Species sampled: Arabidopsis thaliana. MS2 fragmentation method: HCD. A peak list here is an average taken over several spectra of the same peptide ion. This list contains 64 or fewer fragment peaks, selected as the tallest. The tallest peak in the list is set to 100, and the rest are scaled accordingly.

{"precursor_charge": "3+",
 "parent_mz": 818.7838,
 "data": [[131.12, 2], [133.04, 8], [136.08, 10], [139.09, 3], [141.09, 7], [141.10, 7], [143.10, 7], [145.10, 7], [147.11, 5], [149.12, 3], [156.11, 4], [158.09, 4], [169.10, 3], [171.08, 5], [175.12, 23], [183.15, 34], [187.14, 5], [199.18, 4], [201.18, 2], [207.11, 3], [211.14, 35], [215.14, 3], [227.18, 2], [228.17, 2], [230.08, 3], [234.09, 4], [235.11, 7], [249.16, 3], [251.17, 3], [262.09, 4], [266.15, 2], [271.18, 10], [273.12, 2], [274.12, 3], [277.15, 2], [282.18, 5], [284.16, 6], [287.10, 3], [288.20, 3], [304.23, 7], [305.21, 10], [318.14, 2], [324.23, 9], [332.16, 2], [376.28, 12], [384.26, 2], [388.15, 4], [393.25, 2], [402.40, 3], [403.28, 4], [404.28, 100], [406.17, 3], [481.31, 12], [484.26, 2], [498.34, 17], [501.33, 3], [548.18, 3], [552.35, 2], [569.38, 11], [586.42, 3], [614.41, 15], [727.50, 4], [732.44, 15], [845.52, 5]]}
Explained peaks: 175.12 = y1, 288.20 = y2, 498.34 = y4, 569.38 = y5, 732.44 = y6, 845.52 = y7, 404.28 = b1, 501.33 = b2, 614.41 = b3, 727.50 = b4, 158.09 = y1-NH3, 271.18 = y2-NH3, 384.26 = y3-NH3, 481.31 = y4-NH3, 552.35 = y5-NH3, 376.28 = a1, 586.42 = a3, 141.10 = AP-CO internal, 169.10 = AP internal, 183.15 = PI-CO internal, 187.14 = TL-CO internal, 199.18 = II-CO internal, 207.11 = FS-CO internal, 211.14 = PI internal, 215.14 = TL internal, 227.18 = II internal, 230.08 = ND internal, 234.09 = C(+57.02)T-CO internal, 235.11 = FS internal, 249.16 = LY-CO internal, 262.09 = C(+57.02)T internal, 273.12 = TGN internal, 274.12 = IC(+57.02) internal, 277.15 = LY internal, 282.18 = APL internal, 287.10 = GND internal, 324.23 = PII internal, 332.16 = YAP internal, 388.15 = TGND internal, 484.26 = PIIC(+57.02) internal, 133.04 = immonium C(cam), 136.08 = immonium Y, 305.21 = cleaved tag
What it could be: {"(+304.21)-VPIIC(+57.02)TGNDFSTLYAPLIR": "99%"}
Modified residues: an iTRAQ 8-plex tag on the N-terminus and carbamidomethylation on C5; Calculated mass: 2453.3295 Da; Share of listed intensity explained: 84%; Backbone bonds with an ion: 10 of 18; Species: Arabidopsis thaliana; Residues whose order the peaks leave open: C5-T12, P16-L17